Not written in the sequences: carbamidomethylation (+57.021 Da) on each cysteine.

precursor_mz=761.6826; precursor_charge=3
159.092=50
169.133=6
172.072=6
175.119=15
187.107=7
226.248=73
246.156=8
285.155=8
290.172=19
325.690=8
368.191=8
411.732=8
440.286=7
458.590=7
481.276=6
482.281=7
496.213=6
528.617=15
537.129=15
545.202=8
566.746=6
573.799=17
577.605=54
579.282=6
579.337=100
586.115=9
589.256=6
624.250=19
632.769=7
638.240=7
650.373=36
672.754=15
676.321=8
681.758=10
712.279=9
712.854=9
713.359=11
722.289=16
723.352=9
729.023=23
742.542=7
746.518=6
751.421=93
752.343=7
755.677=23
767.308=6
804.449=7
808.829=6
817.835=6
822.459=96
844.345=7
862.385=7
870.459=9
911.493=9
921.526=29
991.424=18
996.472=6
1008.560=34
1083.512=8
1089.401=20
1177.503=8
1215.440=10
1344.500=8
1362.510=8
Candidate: GNLS[Phospho]HQENEWSVATAPVHAR
Probability correct: 99%
Mods: phosphorylation on S4 | Share of listed intensity explained: 66% | Backbone bonds with an ion: 12 of 19 | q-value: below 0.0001 | Taxon: Arabidopsis thaliana | Order not fixed by the main ion series: G1-N2, S4-E9, V17-H18
Annotation:
159.092=50 "imm(W)"
169.133=6 "?"
172.072=6 "b(2)"
175.119=15 "y(1)"
187.107=7 "int. SV"
226.248=73 "?"
246.156=8 "y(2)"
285.155=8 "b(3)"
290.172=19 "y(5) 2+"
325.690=8 "y(6) 2+"
368.191=8 "?"
411.732=8 "y(8) 2+"
440.286=7 "?"
458.590=7 "?"
481.276=6 "?"
482.281=7 "y(4)"
496.213=6 "b(9)-H3PO4 2+"
528.617=15 "?"
537.129=15 "?"
545.202=8 "b(9) 2+"
566.746=6 "?"
573.799=17 "?"
577.605=54 "?"
579.282=6 "?"
579.337=100 "y(5)"
586.115=9 "?"
589.256=6 "b(10)-H3PO4 2+"
624.250=19 "?"
632.769=7 "b(11)-H3PO4 2+"
638.240=7 "b(10) 2+"
650.373=36 "y(6)"
672.754=15 "b(11)-H2O 2+"
676.321=8 "?"
681.758=10 "b(11) 2+"
712.279=9 "?"
712.854=9 "?"
713.359=11 "?"
722.289=16 "b(12)-H2O 2+"
723.352=9 "?"
729.023=23 "prec-H3PO4 3+"
742.542=7 "?"
746.518=6 "?"
751.421=93 "y(7)"
752.343=7 "?"
755.677=23 "prec-H2O 3+"
767.308=6 "?"
804.449=7 "y(8)-H2O"
808.829=6 "b(14)-NH3 2+"
817.835=6 "?"
822.459=96 "y(8)"
844.345=7 "b(15)-NH3 2+"
862.385=7 "b(8)-H3PO4"
870.459=9 "?"
911.493=9 "?"
921.526=29 "y(9)"
991.424=18 "b(9)-H3PO4"
996.472=6 "?"
1008.560=34 "y(10)"
1083.512=8 "?"
1089.401=20 "b(9)"
1177.503=8 "b(10)-H3PO4"
1215.440=10 "?"
1344.500=8 "b(11)-H2O"
1362.510=8 "b(11)"

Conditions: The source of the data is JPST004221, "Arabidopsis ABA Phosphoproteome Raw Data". Organism: Arabidopsis thaliana. Recorded for this sample: strain: Col-0; genotype: wild type; material: shoot; treatment: abscisic acid (ABA); dose: 50 µM; time: 90 min; extract: phosphopeptide enrichment (HAMMOC). The peptides result from digestion with trypsin. Note that the data were acquired on Q Exactive with HCD fragmentation.